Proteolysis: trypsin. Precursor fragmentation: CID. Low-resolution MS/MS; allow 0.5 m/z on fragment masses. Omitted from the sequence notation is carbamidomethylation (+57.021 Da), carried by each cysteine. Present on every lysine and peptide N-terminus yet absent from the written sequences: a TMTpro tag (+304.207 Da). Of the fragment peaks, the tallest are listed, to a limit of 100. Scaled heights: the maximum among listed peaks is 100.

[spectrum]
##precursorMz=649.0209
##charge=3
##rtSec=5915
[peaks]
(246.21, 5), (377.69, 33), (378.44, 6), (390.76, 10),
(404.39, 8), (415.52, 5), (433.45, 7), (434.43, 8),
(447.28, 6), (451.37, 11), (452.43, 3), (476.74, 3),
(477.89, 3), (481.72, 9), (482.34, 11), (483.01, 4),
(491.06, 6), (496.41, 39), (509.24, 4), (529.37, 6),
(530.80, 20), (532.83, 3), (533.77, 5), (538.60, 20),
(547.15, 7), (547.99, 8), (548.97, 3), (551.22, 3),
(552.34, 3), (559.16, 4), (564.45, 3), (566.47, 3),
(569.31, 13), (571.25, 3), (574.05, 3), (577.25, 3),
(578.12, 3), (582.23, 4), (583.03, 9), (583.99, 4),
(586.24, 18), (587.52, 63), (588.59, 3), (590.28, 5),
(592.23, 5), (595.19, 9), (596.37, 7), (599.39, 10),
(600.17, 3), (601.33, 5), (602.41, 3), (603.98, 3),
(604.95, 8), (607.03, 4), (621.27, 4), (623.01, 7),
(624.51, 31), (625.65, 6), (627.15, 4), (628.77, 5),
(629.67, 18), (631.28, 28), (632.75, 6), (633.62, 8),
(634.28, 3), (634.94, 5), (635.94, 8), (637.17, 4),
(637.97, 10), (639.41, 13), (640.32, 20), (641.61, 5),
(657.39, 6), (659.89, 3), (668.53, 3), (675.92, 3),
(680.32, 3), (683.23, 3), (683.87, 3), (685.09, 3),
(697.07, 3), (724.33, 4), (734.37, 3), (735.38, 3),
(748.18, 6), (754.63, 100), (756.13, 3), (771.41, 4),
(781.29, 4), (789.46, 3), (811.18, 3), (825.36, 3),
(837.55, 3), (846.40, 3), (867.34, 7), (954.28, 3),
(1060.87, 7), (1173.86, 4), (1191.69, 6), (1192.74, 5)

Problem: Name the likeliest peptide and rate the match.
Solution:
  VPLS(+79.97)PLSLPAGPADAR	very high

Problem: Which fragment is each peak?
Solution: 246.21 y2; 529.37 y5; 586.24 y6; 754.63 y8; 377.69 y8^2; 434.43 y9^2; 583.03 y12^2; 404.39 b1; 496.41 b6^2; 1191.69 b8; 569.31 y6-NH3; 639.41 y7-H2O; 640.32 y7-NH3; 587.52 b8-H2O^2; 635.94 b9-H2O^2; 631.28 b10-H3PO4^2; 1192.74 b8 13C

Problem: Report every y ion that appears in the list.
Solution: y2, y5, y6, y8, y9 and y12.

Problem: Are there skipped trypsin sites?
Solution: There are none.

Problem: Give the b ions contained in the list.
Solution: b1, b6 and b8.

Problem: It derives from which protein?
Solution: CREB-regulated transcription coactivator 2 (Crtc2, Q3U182), residues 431 to 446.